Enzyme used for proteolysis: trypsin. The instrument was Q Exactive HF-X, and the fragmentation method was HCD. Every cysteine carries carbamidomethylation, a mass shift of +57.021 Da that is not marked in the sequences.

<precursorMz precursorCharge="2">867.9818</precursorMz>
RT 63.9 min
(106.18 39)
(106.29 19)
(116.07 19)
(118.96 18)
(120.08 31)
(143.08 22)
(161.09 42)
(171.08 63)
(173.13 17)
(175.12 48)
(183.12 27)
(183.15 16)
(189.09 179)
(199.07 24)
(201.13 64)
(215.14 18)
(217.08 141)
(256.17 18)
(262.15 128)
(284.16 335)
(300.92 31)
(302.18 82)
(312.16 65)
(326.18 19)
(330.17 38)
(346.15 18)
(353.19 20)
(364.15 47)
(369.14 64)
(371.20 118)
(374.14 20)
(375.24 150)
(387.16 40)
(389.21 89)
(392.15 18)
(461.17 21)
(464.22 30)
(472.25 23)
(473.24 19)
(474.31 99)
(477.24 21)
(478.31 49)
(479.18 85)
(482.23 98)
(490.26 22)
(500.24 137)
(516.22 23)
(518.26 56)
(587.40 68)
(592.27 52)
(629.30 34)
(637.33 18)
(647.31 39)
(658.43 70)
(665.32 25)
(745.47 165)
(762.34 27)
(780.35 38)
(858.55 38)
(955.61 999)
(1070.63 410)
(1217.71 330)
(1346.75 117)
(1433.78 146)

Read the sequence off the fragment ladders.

The precursor has m/z 867.9818 and charge 2+, which gives a neutral mass of 1733.949 Da.

From the C-terminus, the y series, with water plus one proton (19.018) as its origin:
y1 175.12: +156.10 = R
y2 262.15: +87.03 = S
y3 375.24: +113.09 = L/I
y4 474.31: +99.07 = V
y5 587.40: +113.09 = L/I
y6 658.43: +71.03 = A
y7 745.47: +87.04 = S
y8 858.55: +113.08 = L/I
y9 955.61: +97.06 = P
y10 1070.63: +115.02 = D
y11 1217.71: +147.08 = F
y12 1346.75: +129.04 = E
y13 1433.78: +87.03 = S
Gap from the last y ion to MH+: 301.18 = a gap, not read here

b series (read from the N-terminus; start 1.007, a proton):
b2 189.09: +188.08 = a gap that could be S + T
b3 302.18: +113.09 = L/I
b4 389.21: +87.03 = S
b5 518.26: +129.05 = E
b6 665.32: +147.06 = F
b7 780.35: +115.03 = D

From these steps alone: [188.08]LSEFDPLSALVLSR. Leu and Ile weigh the same, so both are written L.

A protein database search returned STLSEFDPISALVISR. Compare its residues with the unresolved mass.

Gap 188.08 -> ST (188.080)
Its calculated mass is 1733.920 Da, and the precursor gives 1733.949.

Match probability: 0.99
Explained peaks: 120.08 = F immonium, 161.09 = a2, 171.08 = b2-H2O, 173.13 = internal-LS-CO, 175.12 = y1, 183.12 = internal-LS-H2O, 189.09 = b2, 199.07 = internal-SE-H2O, 201.13 = internal-LS, 215.14 = internal-TL, 217.08 = internal-SE, 262.15 = y2, 284.16 = b3-H2O, 302.18 = b3, 312.16 = internal-LSE-H2O, 326.18 = internal-DPI, 330.17 = internal-LSE, 346.15 = internal-SEF-H2O, 364.15 = internal-SEF, 371.20 = b4-H2O, 374.14 = internal-EFD-H2O, 375.24 = y3, 389.21 = b4, 392.15 = internal-EFD, 473.24 = internal-FDPI, 474.31 = y4, 477.24 = internal-LSEF, 478.31 = y9^2+, 479.18 = internal-SEFD, 490.26 = a5, 500.24 = b5-H2O, 518.26 = b5, 587.40 = y5, 637.33 = a6, 647.31 = b6-H2O, 658.43 = y6, 665.32 = b6, 745.47 = y7, 762.34 = b7-H2O, 780.35 = b7, 858.55 = y8, 955.61 = y9, 1070.63 = y10, 1217.71 = y11, 1346.75 = y12, 1433.78 = y13